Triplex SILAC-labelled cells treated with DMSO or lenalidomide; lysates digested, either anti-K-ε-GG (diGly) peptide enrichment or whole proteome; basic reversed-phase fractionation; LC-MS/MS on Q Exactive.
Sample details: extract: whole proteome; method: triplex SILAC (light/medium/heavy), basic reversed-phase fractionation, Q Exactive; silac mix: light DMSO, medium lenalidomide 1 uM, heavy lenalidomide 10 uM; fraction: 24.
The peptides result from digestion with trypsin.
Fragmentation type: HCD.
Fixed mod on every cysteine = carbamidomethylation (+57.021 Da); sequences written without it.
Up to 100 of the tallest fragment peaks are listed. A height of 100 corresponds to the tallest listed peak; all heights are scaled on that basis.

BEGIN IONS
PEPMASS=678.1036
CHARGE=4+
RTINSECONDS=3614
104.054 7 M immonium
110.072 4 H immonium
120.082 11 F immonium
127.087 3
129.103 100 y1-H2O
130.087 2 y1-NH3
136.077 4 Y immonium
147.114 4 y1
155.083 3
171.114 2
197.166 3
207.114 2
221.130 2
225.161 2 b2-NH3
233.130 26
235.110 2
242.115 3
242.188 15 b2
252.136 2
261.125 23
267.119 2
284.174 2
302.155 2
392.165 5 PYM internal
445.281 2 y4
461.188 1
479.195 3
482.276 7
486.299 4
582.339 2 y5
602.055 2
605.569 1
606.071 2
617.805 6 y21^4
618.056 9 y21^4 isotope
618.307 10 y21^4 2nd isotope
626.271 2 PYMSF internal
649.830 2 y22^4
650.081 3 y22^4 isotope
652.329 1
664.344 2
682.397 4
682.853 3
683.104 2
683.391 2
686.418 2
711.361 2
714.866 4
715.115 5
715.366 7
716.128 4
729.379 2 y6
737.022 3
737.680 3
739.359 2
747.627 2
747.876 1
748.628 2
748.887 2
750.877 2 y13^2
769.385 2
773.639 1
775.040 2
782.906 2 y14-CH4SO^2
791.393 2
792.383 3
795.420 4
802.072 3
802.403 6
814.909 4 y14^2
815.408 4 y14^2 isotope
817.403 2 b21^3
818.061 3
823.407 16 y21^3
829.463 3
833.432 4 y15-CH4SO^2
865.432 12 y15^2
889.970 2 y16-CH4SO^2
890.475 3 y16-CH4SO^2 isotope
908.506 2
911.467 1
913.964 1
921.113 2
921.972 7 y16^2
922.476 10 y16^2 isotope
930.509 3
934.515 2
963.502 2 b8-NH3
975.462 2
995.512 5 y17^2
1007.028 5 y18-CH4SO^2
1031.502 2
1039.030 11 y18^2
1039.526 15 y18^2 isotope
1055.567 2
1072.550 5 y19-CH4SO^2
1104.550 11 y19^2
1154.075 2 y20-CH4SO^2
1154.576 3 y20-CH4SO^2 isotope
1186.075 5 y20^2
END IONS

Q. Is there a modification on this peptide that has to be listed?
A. Yes, it has oxidation on M18.

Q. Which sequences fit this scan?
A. LKPYMSFLTQCRPLSASM(ox)HNAIK (confident)